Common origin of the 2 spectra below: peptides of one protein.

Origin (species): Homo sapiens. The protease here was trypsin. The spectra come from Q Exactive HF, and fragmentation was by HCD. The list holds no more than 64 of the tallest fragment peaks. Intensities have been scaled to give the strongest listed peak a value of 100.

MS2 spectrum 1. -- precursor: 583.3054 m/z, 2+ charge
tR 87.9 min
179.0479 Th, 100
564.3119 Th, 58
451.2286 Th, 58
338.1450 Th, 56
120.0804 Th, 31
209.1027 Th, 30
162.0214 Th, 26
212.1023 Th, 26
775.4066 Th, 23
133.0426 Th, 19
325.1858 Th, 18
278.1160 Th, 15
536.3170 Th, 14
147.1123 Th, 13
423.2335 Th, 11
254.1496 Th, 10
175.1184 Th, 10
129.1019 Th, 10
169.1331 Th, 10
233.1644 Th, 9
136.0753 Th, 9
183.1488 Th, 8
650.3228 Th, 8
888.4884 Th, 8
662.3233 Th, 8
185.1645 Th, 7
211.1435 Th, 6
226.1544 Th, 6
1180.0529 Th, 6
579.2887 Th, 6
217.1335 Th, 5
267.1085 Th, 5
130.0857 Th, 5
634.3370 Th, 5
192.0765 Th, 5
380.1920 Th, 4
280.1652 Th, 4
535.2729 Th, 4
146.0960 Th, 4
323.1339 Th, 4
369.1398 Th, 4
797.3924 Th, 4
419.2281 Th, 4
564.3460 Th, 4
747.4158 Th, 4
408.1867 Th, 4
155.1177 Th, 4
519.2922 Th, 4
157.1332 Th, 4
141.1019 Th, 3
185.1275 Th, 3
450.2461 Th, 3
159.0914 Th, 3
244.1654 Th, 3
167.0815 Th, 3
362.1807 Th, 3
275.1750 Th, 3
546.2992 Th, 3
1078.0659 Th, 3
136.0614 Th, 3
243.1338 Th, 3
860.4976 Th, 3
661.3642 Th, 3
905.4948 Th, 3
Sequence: AHEILPNLVC[Carbamidomethyl] (near certain, 99%)
Annotated peaks:
179.0479 Th, 100 [y1]
564.3119 Th, 58 [b5]
451.2286 Th, 58 [b4]
338.1450 Th, 56 [b3]
120.0804 Th, 31 [n/a]
209.1027 Th, 30 [b2]
162.0214 Th, 26 [n/a]
212.1023 Th, 26 [internal PN]
775.4066 Th, 23 [b7]
133.0426 Th, 19 [imm(C(cam))]
325.1858 Th, 18 [internal LPN]
278.1160 Th, 15 [y2]
536.3170 Th, 14 [a5]
147.1123 Th, 13 [n/a]
423.2335 Th, 11 [a4]
254.1496 Th, 10 [n/a]
175.1184 Th, 10 [n/a]
129.1019 Th, 10 [n/a]
169.1331 Th, 10 [n/a]
233.1644 Th, 9 [n/a]
136.0753 Th, 9 [n/a]
183.1488 Th, 8 [internal LP-CO]
650.3228 Th, 8 [n/a]
888.4884 Th, 8 [b8]
662.3233 Th, 8 [n/a]
185.1645 Th, 7 [n/a]
211.1435 Th, 6 [internal LP]
226.1544 Th, 6 [n/a]
1180.0529 Th, 6 [n/a]
579.2887 Th, 6 [n/a]
217.1335 Th, 5 [n/a]
267.1085 Th, 5 [internal HE]
130.0857 Th, 5 [n/a]
634.3370 Th, 5 [n/a]
192.0765 Th, 5 [n/a]
380.1920 Th, 4 [internal HEI]
280.1652 Th, 4 [n/a]
535.2729 Th, 4 [n/a]
146.0960 Th, 4 [n/a]
323.1339 Th, 4 [n/a]
369.1398 Th, 4 [n/a]
797.3924 Th, 4 [n/a]
419.2281 Th, 4 [n/a]
564.3460 Th, 4 [n/a]
747.4158 Th, 4 [a7]
408.1867 Th, 4 [n/a]
155.1177 Th, 4 [n/a]
519.2922 Th, 4 [n/a]
157.1332 Th, 4 [n/a]
141.1019 Th, 3 [n/a]
185.1275 Th, 3 [n/a]
450.2461 Th, 3 [n/a]
159.0914 Th, 3 [n/a]
244.1654 Th, 3 [n/a]
167.0815 Th, 3 [n/a]
362.1807 Th, 3 [internal HEI-H2O]
275.1750 Th, 3 [n/a]
546.2992 Th, 3 [b5-H2O]
1078.0659 Th, 3 [n/a]
136.0614 Th, 3 [n/a]
243.1338 Th, 3 [internal EI]
860.4976 Th, 3 [a8]
661.3642 Th, 3 [b6]
905.4948 Th, 3 [n/a]

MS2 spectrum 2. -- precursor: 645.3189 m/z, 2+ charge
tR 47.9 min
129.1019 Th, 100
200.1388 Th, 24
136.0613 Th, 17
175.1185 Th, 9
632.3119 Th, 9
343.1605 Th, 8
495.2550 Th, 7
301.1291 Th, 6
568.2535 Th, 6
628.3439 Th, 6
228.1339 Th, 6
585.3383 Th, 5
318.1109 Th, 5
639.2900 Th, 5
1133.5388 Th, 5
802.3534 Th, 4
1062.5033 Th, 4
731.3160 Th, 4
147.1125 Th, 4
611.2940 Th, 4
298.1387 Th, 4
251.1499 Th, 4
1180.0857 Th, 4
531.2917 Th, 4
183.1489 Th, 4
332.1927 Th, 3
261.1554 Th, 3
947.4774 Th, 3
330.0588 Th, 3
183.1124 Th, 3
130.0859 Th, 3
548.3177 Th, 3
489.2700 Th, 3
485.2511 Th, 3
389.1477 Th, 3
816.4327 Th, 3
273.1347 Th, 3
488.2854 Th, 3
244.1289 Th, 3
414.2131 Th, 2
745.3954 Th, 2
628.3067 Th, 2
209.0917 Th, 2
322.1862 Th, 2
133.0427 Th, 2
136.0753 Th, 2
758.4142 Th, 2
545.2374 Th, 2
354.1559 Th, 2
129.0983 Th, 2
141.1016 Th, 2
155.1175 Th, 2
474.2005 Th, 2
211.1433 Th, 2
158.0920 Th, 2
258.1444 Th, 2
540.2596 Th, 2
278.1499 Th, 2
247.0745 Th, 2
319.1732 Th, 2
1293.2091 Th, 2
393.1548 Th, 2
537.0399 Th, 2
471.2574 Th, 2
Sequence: [Carbamidomethyl]-VADMALHYANK (very likely, 90%)
Annotated peaks:
129.1019 Th, 100 [a1]
200.1388 Th, 24 [a2]
136.0613 Th, 17 [n/a]
175.1185 Th, 9 [n/a]
632.3119 Th, 9 [y5]
343.1605 Th, 8 [b3]
495.2550 Th, 7 [y4]
301.1291 Th, 6 [internal HY]
568.2535 Th, 6 [n/a]
628.3439 Th, 6 [n/a]
228.1339 Th, 6 [b2]
585.3383 Th, 5 [n/a]
318.1109 Th, 5 [internal ADM]
639.2900 Th, 5 [n/a]
1133.5388 Th, 5 [y10]
802.3534 Th, 4 [n/a]
1062.5033 Th, 4 [y9]
731.3160 Th, 4 [n/a]
147.1125 Th, 4 [y1]
611.2940 Th, 4 [n/a]
298.1387 Th, 4 [n/a]
251.1499 Th, 4 [internal LH]
1180.0857 Th, 4 [n/a]
531.2917 Th, 4 [n/a]
183.1489 Th, 4 [n/a]
332.1927 Th, 3 [y3]
261.1554 Th, 3 [y2]
947.4774 Th, 3 [y8]
330.0588 Th, 3 [n/a]
183.1124 Th, 3 [n/a]
130.0859 Th, 3 [y1-NH3]
548.3177 Th, 3 [n/a]
489.2700 Th, 3 [n/a]
485.2511 Th, 3 [internal ALHY]
389.1477 Th, 3 [internal ADMA]
816.4327 Th, 3 [y7]
273.1347 Th, 3 [internal HY-CO]
488.2854 Th, 3 [n/a]
244.1289 Th, 3 [y2-NH3]
414.2131 Th, 2 [internal LHY]
745.3954 Th, 2 [y6]
628.3067 Th, 2 [n/a]
209.0917 Th, 2 [n/a]
322.1862 Th, 2 [internal ALH]
133.0427 Th, 2 [n/a]
136.0753 Th, 2 [imm(Y)]
758.4142 Th, 2 [n/a]
545.2374 Th, 2 [b5]
354.1559 Th, 2 [n/a]
129.0983 Th, 2 [n/a]
141.1016 Th, 2 [n/a]
155.1175 Th, 2 [n/a]
474.2005 Th, 2 [b4]
211.1433 Th, 2 [n/a]
158.0920 Th, 2 [n/a]
258.1444 Th, 2 [n/a]
540.2596 Th, 2 [n/a]
278.1499 Th, 2 [n/a]
247.0745 Th, 2 [internal DM]
319.1732 Th, 2 [n/a]
1293.2091 Th, 2 [n/a]
393.1548 Th, 2 [n/a]
537.0399 Th, 2 [n/a]
471.2574 Th, 2 [n/a]

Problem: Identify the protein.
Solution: T-complex protein 1 subunit theta (CCT8, P50990).

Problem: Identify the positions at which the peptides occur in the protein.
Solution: AHEILPNLVC (139-148), VADMALHYANK (297-307).

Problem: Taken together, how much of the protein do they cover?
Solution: Of 548 residues, they cover 21 (4%).